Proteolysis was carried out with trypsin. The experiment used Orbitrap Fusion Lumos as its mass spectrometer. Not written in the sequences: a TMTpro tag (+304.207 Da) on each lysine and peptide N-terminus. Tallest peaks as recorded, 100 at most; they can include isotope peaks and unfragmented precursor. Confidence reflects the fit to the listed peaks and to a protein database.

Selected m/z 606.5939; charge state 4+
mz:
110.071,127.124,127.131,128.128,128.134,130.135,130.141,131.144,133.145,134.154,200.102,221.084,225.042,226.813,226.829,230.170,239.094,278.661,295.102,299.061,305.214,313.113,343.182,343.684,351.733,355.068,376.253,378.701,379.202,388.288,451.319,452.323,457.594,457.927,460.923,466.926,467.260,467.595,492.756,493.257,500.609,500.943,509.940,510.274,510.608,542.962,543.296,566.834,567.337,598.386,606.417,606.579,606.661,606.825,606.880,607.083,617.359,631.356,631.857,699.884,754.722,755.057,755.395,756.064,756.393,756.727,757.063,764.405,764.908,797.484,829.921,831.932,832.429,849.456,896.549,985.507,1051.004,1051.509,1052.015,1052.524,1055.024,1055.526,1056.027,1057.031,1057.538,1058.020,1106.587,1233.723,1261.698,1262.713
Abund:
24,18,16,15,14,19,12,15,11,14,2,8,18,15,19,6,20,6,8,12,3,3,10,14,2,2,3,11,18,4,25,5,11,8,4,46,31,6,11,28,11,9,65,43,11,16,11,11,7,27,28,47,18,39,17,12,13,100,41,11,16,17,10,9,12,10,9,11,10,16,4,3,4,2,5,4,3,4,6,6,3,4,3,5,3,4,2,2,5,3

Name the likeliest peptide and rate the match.
#1 RLAGETLSEHEVAQFK (confidence 0.99)

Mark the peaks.
110.071 imm. H, 127.124 reporter ion, 127.131 reporter ion, 128.128 reporter ion, 128.134 reporter ion, 130.135 reporter ion, 130.141 reporter ion, 131.144 reporter ion, 133.145 reporter ion, 134.154 reporter ion, 200.102 internal AQ, 305.214 tag ion, 351.733 b(4)++, 451.319 y(1), 452.323 y(1) M+1, 466.926 b(10)+++, 467.260 b(10)+++ M+1, 467.595 b(10)+++ M+2, 509.940 b(11)+++, 510.274 b(11)+++ M+1, 510.608 b(11)+++ M+2, 542.962 b(12)+++, 543.296 b(12)+++ M+1, 566.834 b(8)++, 567.337 b(8)++ M+1, 598.386 y(2), 631.356 b(9)++, 631.857 b(9)++ M+1, 699.884 b(10)++, 764.405 b(11)++, 764.908 b(11)++ M+1, 797.484 y(4), 849.456 b(13)++, 896.549 y(5), 1261.698 b(9)

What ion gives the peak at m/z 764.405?
m/z 764.405 corresponds to b(11)++, i.e. the first 11 residues (RLAGETLSEHE), charge 2+.

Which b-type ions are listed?
b4, b8, b9, b10, b11, b12 and b13.